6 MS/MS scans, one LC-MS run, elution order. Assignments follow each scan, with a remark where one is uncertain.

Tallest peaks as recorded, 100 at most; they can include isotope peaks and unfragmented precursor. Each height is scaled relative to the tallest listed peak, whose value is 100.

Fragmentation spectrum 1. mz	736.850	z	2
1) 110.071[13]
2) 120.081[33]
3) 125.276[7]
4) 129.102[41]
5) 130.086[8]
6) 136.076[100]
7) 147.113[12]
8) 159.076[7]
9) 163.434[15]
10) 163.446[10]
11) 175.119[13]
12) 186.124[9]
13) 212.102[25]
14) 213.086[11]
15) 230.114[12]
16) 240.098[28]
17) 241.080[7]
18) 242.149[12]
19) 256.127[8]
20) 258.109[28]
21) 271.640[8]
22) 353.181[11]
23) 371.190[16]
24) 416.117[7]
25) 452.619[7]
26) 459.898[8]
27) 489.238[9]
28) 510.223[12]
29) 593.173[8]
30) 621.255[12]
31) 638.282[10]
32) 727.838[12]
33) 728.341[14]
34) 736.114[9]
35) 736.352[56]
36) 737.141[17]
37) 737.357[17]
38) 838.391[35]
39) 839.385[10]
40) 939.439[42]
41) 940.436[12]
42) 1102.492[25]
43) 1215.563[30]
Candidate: QELYTSLQM(diox)AEK
Est. probability: 85%
Peak assignments:
147.113,y1
510.223,y4
638.282,y5
838.391,y7
939.439,y8
1102.492,y9
258.109,b2
371.190,b3
129.102,y1-H2O
130.086,y1-NH3
621.255,y5-NH3
240.098,b2-H2O
241.080,b2-NH3
353.181,b3-H2O
230.114,a2
727.838,precursor-H2O(2+)
728.341,precursor-NH3(2+)
242.149,internal LQ
136.076,Imm-Y
940.436,y8 13C

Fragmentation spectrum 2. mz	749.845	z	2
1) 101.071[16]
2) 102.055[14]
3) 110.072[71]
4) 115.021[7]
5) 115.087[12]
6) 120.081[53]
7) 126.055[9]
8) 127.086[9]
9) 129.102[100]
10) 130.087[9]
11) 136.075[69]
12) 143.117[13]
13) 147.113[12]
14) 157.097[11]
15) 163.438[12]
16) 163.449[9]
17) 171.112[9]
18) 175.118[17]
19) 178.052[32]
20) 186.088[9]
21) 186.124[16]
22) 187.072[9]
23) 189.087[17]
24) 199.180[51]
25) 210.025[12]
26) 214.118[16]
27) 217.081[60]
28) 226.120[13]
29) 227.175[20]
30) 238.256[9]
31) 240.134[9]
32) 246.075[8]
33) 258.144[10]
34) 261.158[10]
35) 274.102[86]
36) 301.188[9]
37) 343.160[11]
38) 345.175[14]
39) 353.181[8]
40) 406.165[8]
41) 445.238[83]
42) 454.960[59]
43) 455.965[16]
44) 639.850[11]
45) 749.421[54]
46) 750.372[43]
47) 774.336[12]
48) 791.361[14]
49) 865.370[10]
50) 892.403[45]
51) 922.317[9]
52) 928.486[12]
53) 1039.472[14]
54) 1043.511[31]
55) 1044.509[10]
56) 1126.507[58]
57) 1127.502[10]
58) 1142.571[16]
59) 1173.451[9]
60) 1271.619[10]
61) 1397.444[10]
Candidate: SEGVSFTW(diox)QPSGGK
Est. probability: 85%
Peak assignments:
147.113,y1
261.158,y3
445.238,y5
791.361,y7
892.403,y8
1039.472,y9
1126.507,y10
217.081,b2
274.102,b3
129.102,y1-H2O
130.087,y1-NH3
186.124,y2-H2O
774.336,y7-NH3
189.087,a2
101.071,Imm-Q
102.055,Imm-E
120.081,Imm-F
1127.502,y10 13C

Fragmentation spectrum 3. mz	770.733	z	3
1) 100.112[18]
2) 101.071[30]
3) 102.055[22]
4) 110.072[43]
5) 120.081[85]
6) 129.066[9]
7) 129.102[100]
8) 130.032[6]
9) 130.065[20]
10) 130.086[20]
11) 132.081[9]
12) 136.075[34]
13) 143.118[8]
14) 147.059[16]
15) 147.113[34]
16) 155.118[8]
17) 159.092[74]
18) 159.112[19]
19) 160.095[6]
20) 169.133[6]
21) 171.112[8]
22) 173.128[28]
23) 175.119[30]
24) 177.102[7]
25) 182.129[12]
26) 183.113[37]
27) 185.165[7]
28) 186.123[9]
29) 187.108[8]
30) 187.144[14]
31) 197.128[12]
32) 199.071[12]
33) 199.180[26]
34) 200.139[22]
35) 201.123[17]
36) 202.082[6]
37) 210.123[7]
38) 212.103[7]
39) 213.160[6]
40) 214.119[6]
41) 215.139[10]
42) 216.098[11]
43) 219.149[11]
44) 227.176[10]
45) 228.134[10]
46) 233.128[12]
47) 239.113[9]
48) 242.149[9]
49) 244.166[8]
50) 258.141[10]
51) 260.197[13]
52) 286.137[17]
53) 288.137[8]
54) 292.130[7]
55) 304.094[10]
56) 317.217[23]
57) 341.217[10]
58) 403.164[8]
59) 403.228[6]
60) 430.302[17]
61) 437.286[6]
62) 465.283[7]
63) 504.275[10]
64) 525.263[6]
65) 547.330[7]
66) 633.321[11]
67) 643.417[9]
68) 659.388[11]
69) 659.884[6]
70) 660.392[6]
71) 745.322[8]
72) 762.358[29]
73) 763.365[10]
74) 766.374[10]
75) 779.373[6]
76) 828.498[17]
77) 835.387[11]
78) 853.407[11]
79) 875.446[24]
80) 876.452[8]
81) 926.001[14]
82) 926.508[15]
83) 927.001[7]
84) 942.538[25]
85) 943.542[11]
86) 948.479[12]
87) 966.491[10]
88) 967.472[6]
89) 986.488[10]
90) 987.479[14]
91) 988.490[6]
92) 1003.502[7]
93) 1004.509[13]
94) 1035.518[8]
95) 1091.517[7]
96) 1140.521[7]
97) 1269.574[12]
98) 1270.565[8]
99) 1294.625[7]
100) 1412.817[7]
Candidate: N[+0.9840]GLLTEHSIC[+71.0371]EVNGQNVIGLK
Est. probability: 90%
Peak assignments:
147.113,y1
260.197,y2
317.217,y3
159.112,y3(2+)
430.302,y4
643.417,y6
828.498,y8
942.538,y9
286.137,b3
766.374,b7
853.407,b8
966.491,b9
1140.521,b10
1269.574,b11
129.102,y1-H2O
130.086,y1-NH3
1004.509,y18-NH3(2+)
835.387,b8-H2O
948.479,b9-H2O
258.141,a3
403.164,internal C[+71.0371]EV
101.071,Imm-Q
102.055,Imm-E
110.072,Imm-H
943.542,y9 13C

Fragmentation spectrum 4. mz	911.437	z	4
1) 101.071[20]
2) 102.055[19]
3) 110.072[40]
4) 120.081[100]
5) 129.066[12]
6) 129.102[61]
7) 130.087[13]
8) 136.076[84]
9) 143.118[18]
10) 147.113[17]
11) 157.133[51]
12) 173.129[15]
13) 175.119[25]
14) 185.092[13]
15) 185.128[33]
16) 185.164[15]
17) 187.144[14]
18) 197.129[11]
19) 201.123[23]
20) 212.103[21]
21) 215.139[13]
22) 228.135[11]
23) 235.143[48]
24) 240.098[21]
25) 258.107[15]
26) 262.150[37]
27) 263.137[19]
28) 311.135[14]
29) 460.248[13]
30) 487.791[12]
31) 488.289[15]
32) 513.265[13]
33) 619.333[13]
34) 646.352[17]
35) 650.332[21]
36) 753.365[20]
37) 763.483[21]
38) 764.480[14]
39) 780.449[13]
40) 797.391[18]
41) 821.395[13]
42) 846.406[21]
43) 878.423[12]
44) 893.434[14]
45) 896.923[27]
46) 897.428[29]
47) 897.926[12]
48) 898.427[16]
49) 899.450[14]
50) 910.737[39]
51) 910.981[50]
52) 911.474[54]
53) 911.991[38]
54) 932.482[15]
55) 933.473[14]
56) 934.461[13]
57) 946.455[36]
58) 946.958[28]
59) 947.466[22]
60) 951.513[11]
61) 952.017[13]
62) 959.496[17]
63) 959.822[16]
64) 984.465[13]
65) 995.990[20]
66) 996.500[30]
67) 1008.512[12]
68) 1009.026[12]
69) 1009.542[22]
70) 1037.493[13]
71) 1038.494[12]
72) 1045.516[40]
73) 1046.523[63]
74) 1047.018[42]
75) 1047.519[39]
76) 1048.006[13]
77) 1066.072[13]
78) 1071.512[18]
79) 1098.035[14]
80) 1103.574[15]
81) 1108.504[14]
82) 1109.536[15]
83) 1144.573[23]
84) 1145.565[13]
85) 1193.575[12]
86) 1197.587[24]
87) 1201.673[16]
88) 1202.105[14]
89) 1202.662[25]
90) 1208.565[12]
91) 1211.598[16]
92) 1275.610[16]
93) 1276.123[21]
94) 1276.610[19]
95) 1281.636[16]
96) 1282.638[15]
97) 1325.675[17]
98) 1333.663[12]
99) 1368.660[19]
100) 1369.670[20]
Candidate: AIEQAGSM(ox)TSVEDTLTVVTADHSHVFTFGGYTPR at M+2
Est. probability: 99%
Peak assignments:
175.119,y1
650.332,y6
797.391,y7
1045.516,y9
1144.573,y10
1281.636,y11
1368.660,y12
753.365,y13(2+)
846.406,y15(2+)
896.923,y16(2+)
946.455,y17(2+)
995.990,y18(2+)
1046.523,y19(2+)
1275.610,y23(2+)
185.128,b2
513.265,b5
1037.493,y19-H2O(2+)
1202.105,y22-H2O(2+)
157.133,a2
101.071,Imm-Q
102.055,Imm-E
110.072,Imm-H
120.081,Imm-F
136.076,Imm-Y
897.428,y16(2+) 13C
897.926,y16(2+) 13C2
898.427,y16(2+) 13C3
946.958,y17(2+) 13C
947.466,y17(2+) 13C2
996.500,y18(2+) 13C
1047.018,y19(2+) 13C
1047.519,y19(2+) 13C2
1282.638,y11 13C
1369.670,y12 13C

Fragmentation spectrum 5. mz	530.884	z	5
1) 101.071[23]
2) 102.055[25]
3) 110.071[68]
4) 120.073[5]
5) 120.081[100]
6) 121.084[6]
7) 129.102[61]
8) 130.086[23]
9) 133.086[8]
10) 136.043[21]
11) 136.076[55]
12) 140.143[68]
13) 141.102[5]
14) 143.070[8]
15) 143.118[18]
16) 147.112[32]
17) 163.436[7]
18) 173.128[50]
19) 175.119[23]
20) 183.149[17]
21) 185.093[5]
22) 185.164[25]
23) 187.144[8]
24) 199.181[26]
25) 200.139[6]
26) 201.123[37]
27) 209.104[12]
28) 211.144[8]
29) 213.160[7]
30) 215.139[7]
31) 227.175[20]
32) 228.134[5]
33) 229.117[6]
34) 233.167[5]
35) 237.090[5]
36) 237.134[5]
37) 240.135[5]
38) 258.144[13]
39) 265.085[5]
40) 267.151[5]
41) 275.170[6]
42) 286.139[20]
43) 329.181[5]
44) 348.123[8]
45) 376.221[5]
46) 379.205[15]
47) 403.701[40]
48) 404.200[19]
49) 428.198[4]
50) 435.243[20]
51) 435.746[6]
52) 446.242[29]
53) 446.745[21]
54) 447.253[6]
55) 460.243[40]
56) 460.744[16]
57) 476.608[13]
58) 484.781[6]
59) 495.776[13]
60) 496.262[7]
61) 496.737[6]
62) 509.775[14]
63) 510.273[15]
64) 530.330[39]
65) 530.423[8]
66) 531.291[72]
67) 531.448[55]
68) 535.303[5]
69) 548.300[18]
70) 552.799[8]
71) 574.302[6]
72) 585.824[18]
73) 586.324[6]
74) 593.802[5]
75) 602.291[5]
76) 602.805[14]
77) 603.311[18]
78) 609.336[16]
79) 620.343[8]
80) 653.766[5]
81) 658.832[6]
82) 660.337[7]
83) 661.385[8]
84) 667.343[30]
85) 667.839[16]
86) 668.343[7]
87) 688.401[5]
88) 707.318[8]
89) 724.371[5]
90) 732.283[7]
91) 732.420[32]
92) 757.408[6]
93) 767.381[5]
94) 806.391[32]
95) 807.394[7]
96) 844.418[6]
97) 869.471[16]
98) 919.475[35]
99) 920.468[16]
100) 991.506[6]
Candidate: not identified

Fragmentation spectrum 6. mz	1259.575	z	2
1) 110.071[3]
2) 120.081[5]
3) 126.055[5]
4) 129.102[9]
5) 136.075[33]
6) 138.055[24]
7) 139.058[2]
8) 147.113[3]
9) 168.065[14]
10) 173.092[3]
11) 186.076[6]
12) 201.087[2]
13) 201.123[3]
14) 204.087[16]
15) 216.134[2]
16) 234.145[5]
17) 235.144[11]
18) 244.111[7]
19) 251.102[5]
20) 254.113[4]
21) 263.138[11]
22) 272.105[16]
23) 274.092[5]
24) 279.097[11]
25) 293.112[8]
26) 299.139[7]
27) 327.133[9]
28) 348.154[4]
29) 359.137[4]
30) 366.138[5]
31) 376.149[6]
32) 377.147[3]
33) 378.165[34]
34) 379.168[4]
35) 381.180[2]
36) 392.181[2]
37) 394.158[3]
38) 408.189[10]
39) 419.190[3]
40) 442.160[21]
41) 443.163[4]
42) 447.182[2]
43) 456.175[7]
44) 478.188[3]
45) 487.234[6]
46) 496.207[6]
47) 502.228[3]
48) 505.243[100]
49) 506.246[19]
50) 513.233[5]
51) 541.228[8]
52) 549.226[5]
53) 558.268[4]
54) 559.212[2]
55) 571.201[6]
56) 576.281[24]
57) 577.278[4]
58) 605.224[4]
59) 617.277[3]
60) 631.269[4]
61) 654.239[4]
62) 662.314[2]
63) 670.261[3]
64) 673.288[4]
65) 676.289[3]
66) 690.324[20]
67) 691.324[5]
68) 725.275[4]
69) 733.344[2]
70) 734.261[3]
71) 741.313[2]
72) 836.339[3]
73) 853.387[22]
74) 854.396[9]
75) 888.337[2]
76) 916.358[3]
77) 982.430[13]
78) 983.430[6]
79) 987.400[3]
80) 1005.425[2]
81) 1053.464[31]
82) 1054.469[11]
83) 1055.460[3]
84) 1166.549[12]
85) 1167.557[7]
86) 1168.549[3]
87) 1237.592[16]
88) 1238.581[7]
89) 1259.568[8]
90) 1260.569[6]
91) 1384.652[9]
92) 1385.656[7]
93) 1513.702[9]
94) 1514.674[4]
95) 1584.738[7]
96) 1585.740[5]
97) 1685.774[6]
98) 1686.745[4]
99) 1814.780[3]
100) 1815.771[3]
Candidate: VYDYYETAEFAIAEYNAPC[+71.0371]SK
Est. probability: 90%
Peak assignments:
147.113,y1
234.145,y2
408.189,y3
505.243,y4
576.281,y5
690.324,y6
853.387,y7
982.430,y8
1053.464,y9
1166.549,y10
1237.592,y11
1384.652,y12
1513.702,y13
1584.738,y14
1685.774,y15
263.138,b2
378.165,b3
541.228,b4
1005.425,b8
129.102,y1-H2O
216.134,y2-H2O
487.234,y4-H2O
558.268,y5-H2O
673.288,y6-NH3
987.400,b8-H2O
235.144,a2
513.233,a4
173.092,internal TA
201.087,internal AE
244.111,internal PC[+71.0371]-CO
251.102,internal YD-CO
272.105,internal PC[+71.0371]
279.097,internal YD
293.112,internal YE
299.139,internal YY-CO
327.133,internal YY
348.154,internal AEF
359.137,internal PC[+71.0371]S
376.149,internal YET-H2O
394.158,internal YET
419.190,internal AEFA
442.160,internal YDY
456.175,internal YYE
571.201,internal DYYE
605.224,internal YDYY
120.081,Imm-F
136.075,Imm-Y
379.168,b3 13C
443.163,internal YDY 13C
506.246,y4 13C
691.324,y6 13C
854.396,y7 13C
983.430,y8 13C
1054.469,y9 13C
1167.557,y10 13C
1385.656,y12 13C
1585.740,y14 13C

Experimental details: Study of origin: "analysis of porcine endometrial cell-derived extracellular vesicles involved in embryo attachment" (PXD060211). The sample was prepared from Sus scrofa domesticus. The study asks how hormone treatment of primary porcine endometrial cells changes the protein cargo of their secreted extracellular vesicles and their effect on embryo attachment. Vesicles from untreated cells and from cells treated with diestrus-like estradiol plus progesterone were compared by proteomics, with three biological replicates per group. EVs isolated from serum-free conditioned medium of primary endometrial cells; proteins separated by 12.5% SDS-PAGE, in-gel trypsin digestion; nano-RP C18 LC (100 min gradient) on Q Exactive Plus, DDA; emPAI quantification. Sample details: strain: primary endometrial cells; material: extracellular vesicles from cell culture medium; medium: DMEM without fetal bovine serum. Digested with trypsin.